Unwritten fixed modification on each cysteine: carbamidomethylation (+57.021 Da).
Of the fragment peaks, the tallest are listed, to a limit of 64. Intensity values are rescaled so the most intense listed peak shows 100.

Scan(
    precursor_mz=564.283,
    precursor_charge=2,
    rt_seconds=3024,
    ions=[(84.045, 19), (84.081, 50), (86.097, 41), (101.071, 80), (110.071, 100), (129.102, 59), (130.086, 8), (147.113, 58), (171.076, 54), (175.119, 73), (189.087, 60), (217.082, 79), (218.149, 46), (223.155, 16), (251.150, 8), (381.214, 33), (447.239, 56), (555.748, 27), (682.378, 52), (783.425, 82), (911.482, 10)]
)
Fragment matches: immonium Q-NH3 = 84.05 | immonium K-NH3 = 84.08 | immonium L/I = 86.10 | immonium Q = 101.07 | y(1)-H2O = 129.10 | y(1)-NH3 = 130.09 | y(1) = 147.11 | a(2) = 189.09 | b(2) = 217.08 | y(2) = 218.15 | y(3) = 381.21 | y(8)-H2O++ = 447.24 | y(6) = 682.38 | y(7) = 783.43 | y(8) = 911.48
Best match: TDQTSTLYAK
Confidence in the match: 99%
Molecular formula: C48H78N12O19
Monoisotopic mass: 1126.5506 Da
Cleavages seen: 6 of 9
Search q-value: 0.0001

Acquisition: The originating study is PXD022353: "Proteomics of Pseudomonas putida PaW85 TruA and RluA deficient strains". Sample: Pseudomonas putida KT2440. Sample details: strain: PaW85 (KT2440 isogenic); material: whole cells; genotype: rluA deletion; medium: M9 glucose + casamino acids; time: mid-log phase. Digestion was done with trypsin. Instrument | LTQ Orbitrap XL.